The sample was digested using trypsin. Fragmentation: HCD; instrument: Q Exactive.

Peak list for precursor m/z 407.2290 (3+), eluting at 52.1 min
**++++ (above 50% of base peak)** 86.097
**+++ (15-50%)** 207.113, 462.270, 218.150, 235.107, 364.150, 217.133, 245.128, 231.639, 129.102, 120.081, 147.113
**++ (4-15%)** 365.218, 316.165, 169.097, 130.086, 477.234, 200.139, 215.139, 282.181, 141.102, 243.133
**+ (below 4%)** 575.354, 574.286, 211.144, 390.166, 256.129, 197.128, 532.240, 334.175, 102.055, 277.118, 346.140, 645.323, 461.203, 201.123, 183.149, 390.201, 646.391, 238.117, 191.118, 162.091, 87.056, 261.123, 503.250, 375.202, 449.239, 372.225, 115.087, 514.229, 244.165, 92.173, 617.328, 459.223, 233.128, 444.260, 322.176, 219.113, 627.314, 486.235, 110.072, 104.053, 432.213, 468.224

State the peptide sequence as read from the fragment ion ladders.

In neutral form, the 3+ precursor at m/z 407.2290 has a mass of 1218.665 Da.

y series, read from the C-terminus, beginning at water plus a proton (19.018):
y1 147.113: +128.095 = K
y2 218.150: +71.037 = A
y3 365.218: +147.068 = F
y4 462.270: +97.052 = P
y5 575.354: +113.084 = L/I
y6 646.391: +71.037 = A
Gap between the last y ion and the whole peptide (MH+): 573.28 = an unread stretch

Start at 1.007 (a proton) and follow the b series from the N-terminus:
b2 235.107: +234.100 = possibly A + Y, or F + S, or H + P (order not shown)
b3 364.150: +129.043 = E
b4 477.234: +113.084 = L/I
b5 574.286: +97.052 = P
b6 645.323: +71.037 = A

So far the sequence reads [234.100 Da]ELPALPFAK, with masses in place of the unread parts. Read L as L or I.

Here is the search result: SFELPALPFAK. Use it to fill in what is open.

234.100 Da is SF, whose residues add up to 234.100.
Calculated mass 1218.665 Da; observed 1218.665 Da.

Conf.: very high, 99%
Fragment annotation: y1 +K = 147.11, y2 +A = 218.15, y3 +F = 365.22, y4 +P = 462.27, y4 2+ = 231.64, y5 +L = 575.35, y6 +A = 646.39, y7 2+ +P = 372.23, b2 +SF = 235.11, b3 +E = 364.15, b4 +L = 477.23, b5 +P = 574.29, b6 +A = 645.32, y1-H2O = 129.10, y1-NH3 = 130.09, y2-H2O = 200.14, y2-NH3 = 201.12, y4-H2O = 444.26, b3-H2O = 346.14, b4-H2O = 459.22, b6-H2O = 627.31, a2 = 207.11, a4 = 449.24, a6 = 617.33, internal PA-CO = 141.10, internal PA = 169.10, internal LP-CO = 183.15, internal FA-CO = 191.12, internal LP = 211.14, internal EL-CO = 215.14, internal PF-CO = 217.13, internal FA = 219.11, internal EL = 243.13, internal PF = 245.13, internal FE = 277.12, internal LPA = 282.18, internal PFA = 316.17, internal FEL = 390.20, immonium L/I = 86.10, immonium E = 102.06, immonium F = 120.08